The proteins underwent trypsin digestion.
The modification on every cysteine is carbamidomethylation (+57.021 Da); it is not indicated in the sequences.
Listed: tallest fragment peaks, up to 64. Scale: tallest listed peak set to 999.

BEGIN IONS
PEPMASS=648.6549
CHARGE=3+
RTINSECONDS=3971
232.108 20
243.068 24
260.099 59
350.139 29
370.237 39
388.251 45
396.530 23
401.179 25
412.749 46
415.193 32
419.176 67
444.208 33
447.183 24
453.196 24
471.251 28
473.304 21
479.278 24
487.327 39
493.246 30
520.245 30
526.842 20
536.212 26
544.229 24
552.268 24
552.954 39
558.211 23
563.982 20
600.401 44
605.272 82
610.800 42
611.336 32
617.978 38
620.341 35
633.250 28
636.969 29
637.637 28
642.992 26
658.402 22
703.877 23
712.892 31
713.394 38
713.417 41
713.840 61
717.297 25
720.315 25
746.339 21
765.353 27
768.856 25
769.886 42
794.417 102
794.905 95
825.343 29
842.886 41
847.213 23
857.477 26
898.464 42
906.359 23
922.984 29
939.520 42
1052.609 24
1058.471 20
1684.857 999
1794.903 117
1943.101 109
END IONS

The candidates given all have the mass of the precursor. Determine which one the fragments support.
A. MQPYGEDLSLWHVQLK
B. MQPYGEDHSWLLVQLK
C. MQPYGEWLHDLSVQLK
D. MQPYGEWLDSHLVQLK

The peptide is MQPYGEWLDSHLVQLK (D).

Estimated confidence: confident
Explained peaks:
  232.108 a2
  388.251 y3
  412.749 y7^2
  415.193 internal-WLD
  447.183 internal-PYGE
  487.327 y4
  536.212 internal-YGEW
  600.401 y5
  611.336 y10-17^2
  642.992 precursor-17^3
  703.877 y12-18^2
  712.892 y12^2
  713.394 y12^2 13C
  720.315 b12-18^2
  794.417 y13^2
  842.886 b14^2
  898.464 y15-17^2
  939.520 y8
  1052.609 y9
  1684.857 y14
  1794.903 y15-18